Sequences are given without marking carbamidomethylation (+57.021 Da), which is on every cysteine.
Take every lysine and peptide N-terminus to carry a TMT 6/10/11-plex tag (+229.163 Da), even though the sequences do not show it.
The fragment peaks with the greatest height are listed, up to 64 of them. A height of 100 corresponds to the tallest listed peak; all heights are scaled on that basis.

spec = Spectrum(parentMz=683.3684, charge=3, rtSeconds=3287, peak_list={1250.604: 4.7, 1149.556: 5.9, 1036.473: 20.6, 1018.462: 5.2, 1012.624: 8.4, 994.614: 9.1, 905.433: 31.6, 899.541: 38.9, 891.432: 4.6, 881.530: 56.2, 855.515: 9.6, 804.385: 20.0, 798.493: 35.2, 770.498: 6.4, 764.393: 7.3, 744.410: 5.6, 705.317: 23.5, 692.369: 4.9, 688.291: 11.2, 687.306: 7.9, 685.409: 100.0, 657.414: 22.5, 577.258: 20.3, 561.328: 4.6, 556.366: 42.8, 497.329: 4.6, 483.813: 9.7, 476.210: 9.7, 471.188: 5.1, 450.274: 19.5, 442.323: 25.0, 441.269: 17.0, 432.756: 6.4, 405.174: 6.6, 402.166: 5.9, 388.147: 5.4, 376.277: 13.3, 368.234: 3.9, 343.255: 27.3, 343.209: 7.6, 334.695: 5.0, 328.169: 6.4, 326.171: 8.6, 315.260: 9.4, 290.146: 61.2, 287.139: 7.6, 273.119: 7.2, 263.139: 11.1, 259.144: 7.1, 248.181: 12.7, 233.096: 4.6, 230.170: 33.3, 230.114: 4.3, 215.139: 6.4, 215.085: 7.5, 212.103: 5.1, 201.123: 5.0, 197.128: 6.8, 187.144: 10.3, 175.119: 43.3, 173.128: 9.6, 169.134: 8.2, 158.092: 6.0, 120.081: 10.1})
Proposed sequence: IVNELTLMTVQTADDR (firm)
Chemical formula: C84[13C]4H151N22[15N]O30S | Mass error: +0.5 ppm | Intensity explained: 79% | Bond coverage: 15 of 15 | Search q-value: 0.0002 | Protein: Type II inositol 1,4,5-trisphosphate 5-phosphatase (Inpp5b, D4A2N2) | Protein positions: 808-823
Annotation: 685.409 is b4 | 290.146 is y2 | 881.530 is b6-H2O | 175.119 is y1 | 556.366 is b3 | 899.541 is b6 | 798.493 is b5 | 230.170 is tag ion | 905.433 is y8 | 343.255 is b1 | 442.323 is b2 | 705.317 is y6 | 657.414 is a4 | 1036.473 is y9 | 577.258 is y5 | 804.385 is y7 | 688.291 is y6-NH3 | 187.144 is int(LT-CO) | 476.210 is y4 | 173.128 is int(TV-CO) | 315.260 is a1 | 994.614 is b7-H2O | 1012.624 is b7 | 687.306 is y6-H2O | 215.085 is int(MT-H2O) | 273.119 is y2-NH3 | 197.128 is int(LT-H2O) | 405.174 is y3 | 215.139 is int(LT) | 770.498 is a5 | 158.092 is y1-NH3 | 1149.556 is y10 | 388.147 is y3-NH3 | 1018.462 is y9-H2O | 212.103 is int(QT-H2O) | 201.123 is int(TV) | 1250.604 is y11 | 233.096 is int(MT) | 230.114 is int(QT)

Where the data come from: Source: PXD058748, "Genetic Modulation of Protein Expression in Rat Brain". The sample material stems from Rattus norvegicus. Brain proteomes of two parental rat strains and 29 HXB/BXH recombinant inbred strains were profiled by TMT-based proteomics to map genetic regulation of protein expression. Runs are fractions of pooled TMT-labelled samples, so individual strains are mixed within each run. Sample details: material: whole brain. Digestion of the proteins employed trypsin. Instrument: Orbitrap Fusion (fragmentation by HCD).